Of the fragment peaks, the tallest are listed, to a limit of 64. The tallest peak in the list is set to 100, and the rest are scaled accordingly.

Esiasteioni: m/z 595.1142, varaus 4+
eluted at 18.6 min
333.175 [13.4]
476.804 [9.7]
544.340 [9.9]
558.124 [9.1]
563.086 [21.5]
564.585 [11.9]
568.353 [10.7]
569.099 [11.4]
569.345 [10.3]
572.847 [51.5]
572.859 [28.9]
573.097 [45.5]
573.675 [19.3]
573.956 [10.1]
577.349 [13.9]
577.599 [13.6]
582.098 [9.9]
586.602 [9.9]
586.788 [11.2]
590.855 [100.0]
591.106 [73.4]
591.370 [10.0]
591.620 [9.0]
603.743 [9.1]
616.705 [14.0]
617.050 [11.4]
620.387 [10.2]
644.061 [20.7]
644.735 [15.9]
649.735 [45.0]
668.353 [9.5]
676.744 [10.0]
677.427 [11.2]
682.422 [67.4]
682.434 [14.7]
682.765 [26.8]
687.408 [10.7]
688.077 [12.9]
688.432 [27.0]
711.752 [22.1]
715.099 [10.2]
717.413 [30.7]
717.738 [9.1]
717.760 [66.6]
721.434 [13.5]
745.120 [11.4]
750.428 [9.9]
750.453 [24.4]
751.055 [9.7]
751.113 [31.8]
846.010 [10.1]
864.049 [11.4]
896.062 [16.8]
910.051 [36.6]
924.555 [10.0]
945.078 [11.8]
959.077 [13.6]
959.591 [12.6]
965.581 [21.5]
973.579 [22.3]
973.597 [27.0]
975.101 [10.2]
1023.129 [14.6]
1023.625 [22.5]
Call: KVGYKLHGRTLRPALVGVVKDA 0.90
Modified residues: none | Molecular formula: C108H185N33O27 | Error: +6.7 ppm | Organism: Mus musculus
Explained peaks: y(3) 333.18 | y(7) 687.41 | y(18)++ 965.58 | y(18)+++ 644.06 | y(20)+++ 717.41 | y(21)+++ 750.45 | y(21)++++ 563.09 | b(15)++ 846.01 | b(18)++ 973.60 | b(19)++ 1023.13 | b(19)+++ 682.42 | prec-NH3++++ 590.86 | prec-NH3++++ iso1 591.11 | b(19)++ iso1 1023.63

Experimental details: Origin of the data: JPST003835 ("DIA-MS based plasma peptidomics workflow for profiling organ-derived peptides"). Source organism: Mus musculus. Experimental condition: material: liver; extract: endogenous peptide extract. Digestion enzyme: none used. What were the spectra measured on? timsTOF HT.